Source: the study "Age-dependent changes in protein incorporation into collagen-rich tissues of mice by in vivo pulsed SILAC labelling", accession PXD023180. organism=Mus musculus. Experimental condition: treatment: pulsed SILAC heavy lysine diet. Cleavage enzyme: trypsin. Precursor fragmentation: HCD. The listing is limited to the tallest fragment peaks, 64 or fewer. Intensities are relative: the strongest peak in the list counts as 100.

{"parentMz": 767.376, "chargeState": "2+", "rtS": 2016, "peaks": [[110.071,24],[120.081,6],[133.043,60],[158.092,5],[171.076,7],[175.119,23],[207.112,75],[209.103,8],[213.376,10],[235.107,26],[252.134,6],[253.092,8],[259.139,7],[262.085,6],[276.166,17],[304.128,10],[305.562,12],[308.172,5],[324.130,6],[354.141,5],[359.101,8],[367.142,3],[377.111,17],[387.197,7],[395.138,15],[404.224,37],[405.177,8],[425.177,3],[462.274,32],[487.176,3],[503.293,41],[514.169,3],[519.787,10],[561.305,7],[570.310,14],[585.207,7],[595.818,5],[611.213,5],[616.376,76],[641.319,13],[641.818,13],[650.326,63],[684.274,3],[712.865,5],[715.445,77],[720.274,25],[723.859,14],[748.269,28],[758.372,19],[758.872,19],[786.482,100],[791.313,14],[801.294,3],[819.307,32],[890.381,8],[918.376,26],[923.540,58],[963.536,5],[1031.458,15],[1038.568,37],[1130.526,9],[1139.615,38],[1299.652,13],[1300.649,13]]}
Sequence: SFC[Carbamidomethyl]TDHAVLVQTR [high]
Calculated monoisotopic mass: 1532.7406 Da
Share of listed intensity explained: 94%
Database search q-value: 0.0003
Neutral mass: 1532.737 Da
Specificity: one end was not made by the enzyme
Order taken from the database: none
Ions assigned: 786.482 = y7; 715.445 = y6; 616.376 = y5; 207.112 = a2; 650.326 = y11++; 133.043 = imm C(cam); 923.540 = y8; 503.293 = y4; 1139.615 = y10; 404.224 = y3; 1038.568 = y9; 819.307 = b7; 462.274 = y8++; 748.269 = b6; 235.107 = b2; 918.376 = b8; 720.274 = a6; 110.071 = imm H; 175.119 = y1; 758.872 = prec-H2O++ M+1; 758.372 = prec-H2O++; 276.166 = y2; 377.111 = internal C[Carbamidomethyl]TD; 395.138 = b3; 1031.458 = b9; 570.310 = y10++; 723.859 = y12++; 791.313 = a7; 1300.649 = y11 M+1; 641.319 = y11-H2O++; 641.818 = y11-NH3++; 1299.652 = y11; 519.787 = y9++; 1130.526 = b10; 209.103 = internal HA; 359.101 = internal C[Carbamidomethyl]TD-H2O; 253.092 = internal DH; 890.381 = a8; 387.197 = y3-NH3; 259.139 = y2-NH3; 561.305 = y10-H2O++; 120.081 = imm F; 262.085 = internal C[Carbamidomethyl]T; 324.130 = internal DHA; 354.141 = internal TDH; 308.172 = internal HAV; 158.092 = y1-NH3; 611.213 = b5; 514.169 = internal C[Carbamidomethyl]TDH; 425.177 = internal TDHA; 801.294 = b7-H2O; 367.142 = a3